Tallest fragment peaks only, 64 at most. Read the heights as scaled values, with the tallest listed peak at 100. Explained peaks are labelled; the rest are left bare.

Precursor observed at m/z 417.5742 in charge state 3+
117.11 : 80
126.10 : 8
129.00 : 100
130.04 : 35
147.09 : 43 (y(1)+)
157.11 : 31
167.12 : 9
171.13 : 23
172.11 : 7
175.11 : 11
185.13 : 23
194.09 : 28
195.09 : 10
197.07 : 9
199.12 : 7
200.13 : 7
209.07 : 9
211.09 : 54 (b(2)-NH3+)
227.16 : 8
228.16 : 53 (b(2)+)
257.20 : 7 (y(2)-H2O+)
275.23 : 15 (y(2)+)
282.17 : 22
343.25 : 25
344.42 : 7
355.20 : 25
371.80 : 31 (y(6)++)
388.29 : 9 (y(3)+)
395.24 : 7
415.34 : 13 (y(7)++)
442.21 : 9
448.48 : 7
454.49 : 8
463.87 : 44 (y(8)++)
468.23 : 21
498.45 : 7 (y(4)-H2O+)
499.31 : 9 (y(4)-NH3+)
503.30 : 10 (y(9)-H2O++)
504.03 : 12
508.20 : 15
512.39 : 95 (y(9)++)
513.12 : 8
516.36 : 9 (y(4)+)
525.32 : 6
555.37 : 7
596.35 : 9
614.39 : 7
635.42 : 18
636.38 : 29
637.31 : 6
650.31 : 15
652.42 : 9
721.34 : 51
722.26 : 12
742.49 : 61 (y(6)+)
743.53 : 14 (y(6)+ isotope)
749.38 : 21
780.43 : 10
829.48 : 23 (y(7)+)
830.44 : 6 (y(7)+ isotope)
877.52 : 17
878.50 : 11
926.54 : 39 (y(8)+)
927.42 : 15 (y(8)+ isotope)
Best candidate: VQPPSPEQLKK, 99%
Elemental formula: C56H95N15O17 | Explained intensity: 41% | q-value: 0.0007

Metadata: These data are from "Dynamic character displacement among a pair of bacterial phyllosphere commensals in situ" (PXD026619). Species listed for the study: Rhizobium sp. Leaf68 and Sphingomonas sp. Leaf257. Enzyme: trypsin. Spectra from Orbitrap Fusion, fragmentation method HCD. Fragment masses are of low resolution, good to about 0.5 m/z.